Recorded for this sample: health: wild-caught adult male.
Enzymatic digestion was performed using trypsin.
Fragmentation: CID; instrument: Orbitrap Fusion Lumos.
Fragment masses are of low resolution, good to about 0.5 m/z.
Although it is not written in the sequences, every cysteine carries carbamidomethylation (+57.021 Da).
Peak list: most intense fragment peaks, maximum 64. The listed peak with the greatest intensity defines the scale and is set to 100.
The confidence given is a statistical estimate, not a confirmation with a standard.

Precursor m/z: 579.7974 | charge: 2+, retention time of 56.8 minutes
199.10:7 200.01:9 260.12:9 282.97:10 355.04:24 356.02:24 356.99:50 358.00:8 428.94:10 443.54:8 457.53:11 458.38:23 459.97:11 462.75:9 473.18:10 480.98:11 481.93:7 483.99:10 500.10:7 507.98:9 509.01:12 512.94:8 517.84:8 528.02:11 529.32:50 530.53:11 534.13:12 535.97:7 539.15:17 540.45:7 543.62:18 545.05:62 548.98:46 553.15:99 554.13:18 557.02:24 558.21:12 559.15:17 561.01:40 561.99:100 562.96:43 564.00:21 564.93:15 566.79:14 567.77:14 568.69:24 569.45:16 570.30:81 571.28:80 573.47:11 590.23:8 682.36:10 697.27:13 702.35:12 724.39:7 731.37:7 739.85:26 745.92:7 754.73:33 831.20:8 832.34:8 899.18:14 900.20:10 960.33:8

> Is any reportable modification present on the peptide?
No modifications to list.

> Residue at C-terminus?
Lysine (K)

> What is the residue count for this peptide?
Number of residues: 10.

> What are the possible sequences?
  TPEEIEAELK (prob. 99%)

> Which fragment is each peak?
260.12 (y2) | 702.35 (y6) | 960.33 (y8) | 480.98 (y8++) | 529.32 (y9++) | 199.10 (b2) | 570.30 (b5)

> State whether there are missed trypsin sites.
Missed cleavages: none.

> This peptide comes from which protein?
CASC1 C-terminal domain-containing protein (PMACD_LOCUS10151, A0A821UB98, Pieris macdunnoughi), residues 31 to 40.